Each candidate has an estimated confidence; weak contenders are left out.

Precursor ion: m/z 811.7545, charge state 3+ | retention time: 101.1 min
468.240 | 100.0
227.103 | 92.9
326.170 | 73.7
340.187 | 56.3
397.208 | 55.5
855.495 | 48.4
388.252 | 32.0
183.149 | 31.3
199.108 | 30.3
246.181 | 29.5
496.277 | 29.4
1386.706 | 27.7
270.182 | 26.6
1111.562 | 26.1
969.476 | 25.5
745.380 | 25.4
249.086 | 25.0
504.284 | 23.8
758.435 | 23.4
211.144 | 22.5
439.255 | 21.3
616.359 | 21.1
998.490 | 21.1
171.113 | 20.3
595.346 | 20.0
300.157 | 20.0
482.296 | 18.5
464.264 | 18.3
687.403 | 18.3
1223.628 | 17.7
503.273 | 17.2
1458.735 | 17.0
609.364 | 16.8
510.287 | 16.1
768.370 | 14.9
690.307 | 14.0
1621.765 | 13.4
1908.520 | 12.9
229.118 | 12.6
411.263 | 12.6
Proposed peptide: not identified
Measured neutral mass: 2432.242 Da

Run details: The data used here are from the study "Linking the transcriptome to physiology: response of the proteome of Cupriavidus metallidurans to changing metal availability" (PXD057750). Sample species: Cupriavidus metallidurans CH34. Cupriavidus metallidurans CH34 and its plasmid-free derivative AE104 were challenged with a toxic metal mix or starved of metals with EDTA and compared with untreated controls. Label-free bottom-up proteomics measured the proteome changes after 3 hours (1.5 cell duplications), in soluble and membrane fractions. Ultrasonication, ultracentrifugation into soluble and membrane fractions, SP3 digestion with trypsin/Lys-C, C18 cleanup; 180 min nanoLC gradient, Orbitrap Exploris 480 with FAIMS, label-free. Sample details: medium: Tris-buffered mineral salt medium with sodium gluconate. Proteolysis: trypsin. The fragmentation method was HCD, and the measurements were made on Orbitrap Exploris 480.